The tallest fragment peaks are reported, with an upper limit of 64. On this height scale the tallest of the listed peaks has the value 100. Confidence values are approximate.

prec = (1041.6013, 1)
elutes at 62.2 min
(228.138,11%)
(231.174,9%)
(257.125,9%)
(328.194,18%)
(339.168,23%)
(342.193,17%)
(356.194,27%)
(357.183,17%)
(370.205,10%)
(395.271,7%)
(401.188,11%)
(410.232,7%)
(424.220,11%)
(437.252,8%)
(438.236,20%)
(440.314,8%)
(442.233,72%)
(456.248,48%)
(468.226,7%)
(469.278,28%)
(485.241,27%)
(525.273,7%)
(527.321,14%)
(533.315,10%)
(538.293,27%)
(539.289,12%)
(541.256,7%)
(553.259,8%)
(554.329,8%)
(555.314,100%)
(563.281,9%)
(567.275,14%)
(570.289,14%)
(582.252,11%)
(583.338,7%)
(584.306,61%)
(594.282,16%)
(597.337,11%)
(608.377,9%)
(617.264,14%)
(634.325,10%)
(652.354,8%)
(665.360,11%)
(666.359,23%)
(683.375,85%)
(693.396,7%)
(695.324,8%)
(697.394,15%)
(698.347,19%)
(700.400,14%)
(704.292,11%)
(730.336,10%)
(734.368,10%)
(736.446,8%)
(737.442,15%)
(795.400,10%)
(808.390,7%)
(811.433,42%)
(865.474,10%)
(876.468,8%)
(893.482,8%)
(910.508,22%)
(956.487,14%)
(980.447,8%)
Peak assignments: 231.174 = y2 +VI | 228.138 = b2 +NI | 442.233 = b4 +VD | 555.314 = b5 +L | 683.375 = b6 +Q | 811.433 = b7 +Q | 910.508 = b8 +V | 469.278 = y4-H2O | 583.338 = y5-NH3 | 697.394 = y6-H2O | 424.220 = b4-H2O | 538.293 = b5-NH3 | 665.360 = b6-H2O | 666.359 = b6-NH3 | 893.482 = b8-NH3 | 527.321 = a5 | 257.125 = internal-QQ | 328.194 = internal-IVD | 356.194 = internal-QQV | 357.183 = internal-DLQ | 370.205 = internal-LQQ | 456.248 = internal-VDLQ | 485.241 = internal-DLQQ | 539.289 = b5-NH3 isotope
Peptide: NIVDLQQVI [confident, 98%]
PTMs: none
Molecular formula: C46H80N12O15
Monoisotopic mass: 1040.5866 Da
Precursor error: +7.1 ppm
Intensity explained: 58%
Cleavages seen: 6 of 8
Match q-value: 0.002
Protein: E3 UFM1-protein ligase 1 (UFL1, O94874)
Location: 78-86
Observed mass: 1040.594 Da
Residues the ladder does not order: N1-I2, V3-D4

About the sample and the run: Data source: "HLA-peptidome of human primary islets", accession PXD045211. The biological source of the sample is Homo sapiens. Recorded for this sample: material: pancreatic islets; clinical group: non-diabetic donor; treatment: none (untreated); extract: HLA class I-bound peptides (W6/32 immunoprecipitation). Undigested sample; no protease applied. Which instrument? timsTOF SCP.